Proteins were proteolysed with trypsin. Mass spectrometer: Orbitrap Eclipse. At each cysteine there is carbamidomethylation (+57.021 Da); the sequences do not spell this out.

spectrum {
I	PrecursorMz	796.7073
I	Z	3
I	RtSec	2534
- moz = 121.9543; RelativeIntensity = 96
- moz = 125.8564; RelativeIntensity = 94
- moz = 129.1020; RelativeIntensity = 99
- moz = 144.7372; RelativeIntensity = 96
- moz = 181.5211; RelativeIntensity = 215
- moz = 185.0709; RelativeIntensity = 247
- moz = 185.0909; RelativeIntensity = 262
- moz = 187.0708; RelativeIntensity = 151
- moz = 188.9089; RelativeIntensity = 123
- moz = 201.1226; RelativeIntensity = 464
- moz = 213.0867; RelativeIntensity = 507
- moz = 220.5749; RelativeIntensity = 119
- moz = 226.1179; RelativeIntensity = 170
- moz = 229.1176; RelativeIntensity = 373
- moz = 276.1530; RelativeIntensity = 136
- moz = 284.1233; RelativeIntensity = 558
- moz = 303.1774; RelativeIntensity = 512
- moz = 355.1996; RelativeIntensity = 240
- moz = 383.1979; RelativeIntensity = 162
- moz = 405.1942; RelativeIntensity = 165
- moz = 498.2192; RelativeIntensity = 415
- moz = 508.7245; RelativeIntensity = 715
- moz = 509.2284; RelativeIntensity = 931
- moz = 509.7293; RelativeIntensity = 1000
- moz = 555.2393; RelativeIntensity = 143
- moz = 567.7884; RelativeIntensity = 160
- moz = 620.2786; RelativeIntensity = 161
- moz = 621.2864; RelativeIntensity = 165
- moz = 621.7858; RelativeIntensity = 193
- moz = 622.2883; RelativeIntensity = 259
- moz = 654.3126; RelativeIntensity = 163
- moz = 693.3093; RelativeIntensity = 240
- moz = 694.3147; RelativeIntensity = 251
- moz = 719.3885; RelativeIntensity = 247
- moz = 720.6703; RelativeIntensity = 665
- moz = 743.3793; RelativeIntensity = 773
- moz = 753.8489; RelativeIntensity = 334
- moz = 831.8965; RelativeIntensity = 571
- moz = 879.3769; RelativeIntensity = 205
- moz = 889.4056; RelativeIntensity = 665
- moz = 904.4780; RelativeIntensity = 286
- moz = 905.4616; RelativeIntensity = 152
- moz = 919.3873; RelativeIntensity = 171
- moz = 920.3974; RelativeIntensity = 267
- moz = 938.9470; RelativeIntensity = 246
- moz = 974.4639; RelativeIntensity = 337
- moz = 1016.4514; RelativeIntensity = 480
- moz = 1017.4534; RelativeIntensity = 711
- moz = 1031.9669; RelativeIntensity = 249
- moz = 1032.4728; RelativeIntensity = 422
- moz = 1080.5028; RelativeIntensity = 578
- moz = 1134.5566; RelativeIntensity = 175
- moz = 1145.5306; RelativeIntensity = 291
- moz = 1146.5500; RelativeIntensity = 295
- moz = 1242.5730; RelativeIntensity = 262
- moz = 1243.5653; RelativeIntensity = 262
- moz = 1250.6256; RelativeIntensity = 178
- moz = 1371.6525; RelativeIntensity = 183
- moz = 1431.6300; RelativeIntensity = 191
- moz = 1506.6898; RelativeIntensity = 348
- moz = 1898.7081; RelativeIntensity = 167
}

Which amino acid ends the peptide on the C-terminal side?
Lysine (K)

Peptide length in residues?
23 residues.

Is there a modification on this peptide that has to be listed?
Negative.

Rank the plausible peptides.
1. VEPDAVDGVGEADTEGQSVKEEK [confident, 99%]

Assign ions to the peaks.
276.1530: y2 | 405.1942: y3 | 719.3885: y6 | 904.4780: y8 | 1134.5566: y10 | 567.7884: y10²⁺ | 1506.6898: y14 | 753.8489: y14²⁺ | 831.8965: y16²⁺ | 889.4056: y17²⁺ | 938.9470: y18²⁺ | 974.4639: y19²⁺ | 1031.9669: y20²⁺ | 1080.5028: y21²⁺ | 720.6703: y21³⁺ | 229.1176: b2 | 129.1020: y1-H2O | 201.1226: a2 | 284.1233: internal-PDA | 498.2192: internal-PDAVD | 555.2393: internal-PDAVDG | 1032.4728: y20²⁺ iso1